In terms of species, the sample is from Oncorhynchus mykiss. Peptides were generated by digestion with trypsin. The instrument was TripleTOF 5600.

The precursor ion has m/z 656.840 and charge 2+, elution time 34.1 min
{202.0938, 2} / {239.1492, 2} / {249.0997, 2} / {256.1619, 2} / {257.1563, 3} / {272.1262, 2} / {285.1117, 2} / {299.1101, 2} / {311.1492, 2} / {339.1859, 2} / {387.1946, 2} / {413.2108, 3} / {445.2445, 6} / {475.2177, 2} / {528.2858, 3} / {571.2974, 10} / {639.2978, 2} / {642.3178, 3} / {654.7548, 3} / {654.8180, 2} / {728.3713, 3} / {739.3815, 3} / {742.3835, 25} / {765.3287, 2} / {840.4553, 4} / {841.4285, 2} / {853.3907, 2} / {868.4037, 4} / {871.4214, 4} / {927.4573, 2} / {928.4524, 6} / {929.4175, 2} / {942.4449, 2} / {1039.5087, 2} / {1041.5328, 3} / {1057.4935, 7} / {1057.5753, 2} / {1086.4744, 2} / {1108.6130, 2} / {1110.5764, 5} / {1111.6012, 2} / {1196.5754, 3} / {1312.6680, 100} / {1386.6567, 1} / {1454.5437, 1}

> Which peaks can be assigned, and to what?
445.2445 → y4
742.3835 → y7
871.4214 → y8
1057.4935 → y9
571.2974 → b4
739.3815 → b6
1039.5087 → b9
257.1563 → y2-NH3
1196.5754 → y10-NH3
239.1492 → b2-NH3
1312.6680 → prec

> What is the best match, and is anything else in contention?
VRWEPAEGNVR
Confidence: 0.99

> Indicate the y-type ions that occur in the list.
y4, y7, y8 and y9.

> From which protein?
Collagen alpha-1(XII) chain (A0A8C7QTA8), residues 2338 to 2348 (other genes whose proteins hold it: 7).

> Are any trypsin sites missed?
1; cleavage was missed after R2.

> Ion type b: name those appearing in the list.
b4, b6 and b9.